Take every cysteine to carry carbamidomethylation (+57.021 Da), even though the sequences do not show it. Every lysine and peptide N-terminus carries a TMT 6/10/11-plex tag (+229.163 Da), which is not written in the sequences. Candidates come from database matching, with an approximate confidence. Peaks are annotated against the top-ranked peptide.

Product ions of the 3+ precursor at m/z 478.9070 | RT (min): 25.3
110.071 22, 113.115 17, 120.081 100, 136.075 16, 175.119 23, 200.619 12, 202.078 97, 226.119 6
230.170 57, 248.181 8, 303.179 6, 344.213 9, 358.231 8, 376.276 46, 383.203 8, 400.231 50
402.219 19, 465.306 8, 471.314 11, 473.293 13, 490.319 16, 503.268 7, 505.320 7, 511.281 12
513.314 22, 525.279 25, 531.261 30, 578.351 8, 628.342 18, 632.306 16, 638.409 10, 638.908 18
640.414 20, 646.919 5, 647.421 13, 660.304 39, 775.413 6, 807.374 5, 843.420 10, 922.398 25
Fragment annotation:
- y1, 175.119
- y2, 303.179
- y3, 400.231
- y3++, 200.619
- y4, 513.314
- y5, 628.342
- y6, 775.413
- b2, 402.219
- b3, 531.261
- b4, 660.304
- b5, 807.374
- b6, 922.398
- y3-NH3, 383.203
- a3, 503.268
- a4, 632.306
- internal-PQ, 226.119
- F immonium, 120.081
- whole tag, 230.170
Peptide matches:
- GDEEFDLPQR (near certain)
Modifications: only the fixed ones; Formula: C59[13C]4H96N15[15N]O22; Theoretical neutral mass: 1433.6990 Da; Matched intensity: 53%; Bond coverage: 8 of 9; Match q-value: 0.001; Measured neutral mass: 1433.699 Da

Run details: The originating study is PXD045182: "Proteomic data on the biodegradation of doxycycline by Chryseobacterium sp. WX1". The biological source of the sample is Chryseobacterium sp. P567. Recorded for this sample: strain: WX1; material: cells; time: 24 h; medium: doxycycline degradation medium. Digestion protease: trypsin. MS instrument: Orbitrap Exploris 480 | fragmentation: HCD.